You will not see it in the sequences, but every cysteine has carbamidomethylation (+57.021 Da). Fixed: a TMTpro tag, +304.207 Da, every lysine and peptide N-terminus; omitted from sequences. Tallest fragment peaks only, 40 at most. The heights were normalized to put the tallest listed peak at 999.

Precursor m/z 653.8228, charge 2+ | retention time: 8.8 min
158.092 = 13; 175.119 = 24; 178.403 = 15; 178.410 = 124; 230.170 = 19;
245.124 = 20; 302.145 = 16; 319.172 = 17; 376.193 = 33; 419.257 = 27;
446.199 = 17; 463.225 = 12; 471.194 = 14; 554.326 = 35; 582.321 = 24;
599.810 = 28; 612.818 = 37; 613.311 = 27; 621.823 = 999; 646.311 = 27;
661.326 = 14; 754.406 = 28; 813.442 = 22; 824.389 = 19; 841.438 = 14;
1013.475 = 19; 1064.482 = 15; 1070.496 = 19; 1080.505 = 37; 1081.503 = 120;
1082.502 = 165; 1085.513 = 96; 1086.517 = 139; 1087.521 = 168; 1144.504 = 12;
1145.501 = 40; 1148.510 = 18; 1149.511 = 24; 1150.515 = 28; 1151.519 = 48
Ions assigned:
* 175.119 = y1 +R
* 319.172 = y3 +GS
* 419.257 = b1 +N
* 582.321 = b2 +Y
* 754.406 = b4 +AT
* 841.438 = b5 +S
* 158.092 = y1-NH3
* 245.124 = y2-NH3
* 302.145 = y3-NH3
* 661.326 = y7-CH4SO
* 824.389 = y8-CH4SO
* 554.326 = a2
* 813.442 = a5
* 621.823 = precursor-CH4SO^2
Interpretation: NYATSM[+15.9949]GSR (confidence 90%)
Modified residues: oxidation on M6 | Monoisotopic mass: 1305.6308 Da | Mass error: +0.2 ppm | Share of listed intensity explained: 49% | From protein: T-complex protein 1 subunit alpha (TCP1, P17987)

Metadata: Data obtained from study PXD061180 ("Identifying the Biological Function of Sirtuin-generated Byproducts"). Material from Homo sapiens was analysed. The sample: strain: HCT116; material: cell lysate; extract: soluble fraction after 48-58 °C heat gradient; multiplexed treatments: water control, O-acetyl-ADP-ribose, ADP-ribose, nicotinamide, NAD, AMP (1 mM each). Peptides were produced with trypsin as the protease. Instrument and fragmentation method: Orbitrap Fusion Lumos, HCD.